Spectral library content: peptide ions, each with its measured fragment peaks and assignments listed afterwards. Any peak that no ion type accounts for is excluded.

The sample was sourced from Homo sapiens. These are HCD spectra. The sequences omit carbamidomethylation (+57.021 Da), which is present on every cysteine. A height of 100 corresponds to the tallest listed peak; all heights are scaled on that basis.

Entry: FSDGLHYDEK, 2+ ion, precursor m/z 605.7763
110.072 4 = imm(H)
120.081 100 = imm(F)
129.103 35 = y1-H2O
130.086 9 = y1-NH3
136.076 6 = imm(Y)
147.113 13 = y1
171.114 6 = int(GL)
207.114 35 = a2
235.109 9 = b2
258.146 37 = y2-H2O
276.156 35 = y2
332.122 8 = b3-H2O
431.211 14 = y7 2+
532.234 9 = y9 2+
554.246 12 = y4
657.299 8 = b6
691.309 36 = y5
861.401 12 = y7
935.391 38 = b8
976.447 23 = y8
1063.473 31 = y9
1064.452 15 = b9
How sure: 99%